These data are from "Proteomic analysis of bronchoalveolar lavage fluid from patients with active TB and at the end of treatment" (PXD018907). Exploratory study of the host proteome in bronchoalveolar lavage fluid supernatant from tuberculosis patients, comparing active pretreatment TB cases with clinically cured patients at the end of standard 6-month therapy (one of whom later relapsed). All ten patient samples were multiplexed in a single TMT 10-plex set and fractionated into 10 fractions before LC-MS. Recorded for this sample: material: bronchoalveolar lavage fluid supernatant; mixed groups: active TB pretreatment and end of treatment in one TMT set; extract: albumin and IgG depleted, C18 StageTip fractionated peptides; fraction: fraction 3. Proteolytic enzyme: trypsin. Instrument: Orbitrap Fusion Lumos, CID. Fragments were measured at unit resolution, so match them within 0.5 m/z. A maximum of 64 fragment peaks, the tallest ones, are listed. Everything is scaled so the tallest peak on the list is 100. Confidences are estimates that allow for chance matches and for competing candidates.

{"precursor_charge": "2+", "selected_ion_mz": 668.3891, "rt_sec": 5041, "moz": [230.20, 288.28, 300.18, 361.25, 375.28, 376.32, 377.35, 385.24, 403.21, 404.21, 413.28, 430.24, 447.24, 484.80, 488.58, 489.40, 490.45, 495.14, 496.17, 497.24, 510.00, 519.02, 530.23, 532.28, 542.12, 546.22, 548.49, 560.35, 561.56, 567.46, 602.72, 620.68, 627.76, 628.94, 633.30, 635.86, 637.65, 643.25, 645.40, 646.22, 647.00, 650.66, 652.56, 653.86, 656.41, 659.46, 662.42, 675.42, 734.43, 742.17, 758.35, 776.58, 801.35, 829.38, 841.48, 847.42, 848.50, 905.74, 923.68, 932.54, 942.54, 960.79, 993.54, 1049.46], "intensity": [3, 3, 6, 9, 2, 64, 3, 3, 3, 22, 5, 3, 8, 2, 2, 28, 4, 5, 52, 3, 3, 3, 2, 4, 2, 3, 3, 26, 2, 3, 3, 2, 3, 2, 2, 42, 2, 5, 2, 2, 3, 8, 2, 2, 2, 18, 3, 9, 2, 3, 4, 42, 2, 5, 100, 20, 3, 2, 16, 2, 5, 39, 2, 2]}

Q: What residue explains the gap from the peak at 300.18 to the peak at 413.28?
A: They sit 113.10 apart, and that matches leucine or isoleucine (L/I) (residue mass 113.08).

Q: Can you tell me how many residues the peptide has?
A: Length: 10 residues.

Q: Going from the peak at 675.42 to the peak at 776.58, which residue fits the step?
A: Taking the difference yields 101.16, in agreement with threonine (T), residue mass 101.05.

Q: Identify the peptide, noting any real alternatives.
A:
* AIDLFTDAIK[TMT6plex]	confident

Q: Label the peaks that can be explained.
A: y1 = 376.32, y2 = 489.40, y4 = 675.42, y5 = 776.58, y6 = 923.68, b3 = 300.18, b4 = 413.28, b8 = 847.42, b8-H2O = 829.38, b9-H2O = 942.54, a4 = 385.24, b5 or y3 = 560.35, precursor-H2O^2+ = 659.46, y1 isotope = 377.35, y2 isotope = 490.45, b8 isotope = 848.50

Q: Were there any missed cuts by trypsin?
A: No, none.

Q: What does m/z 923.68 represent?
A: You are looking at y6 at m/z 923.68, which corresponds to the last 6 residues (FTDAIK), charge 1+.

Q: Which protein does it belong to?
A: Putative protein FAM10A4 (ST13P4, Q8IZP2), residues 129 to 138; it is shared, with other genes numbering 2.

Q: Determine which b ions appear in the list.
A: b3, b4 and b8.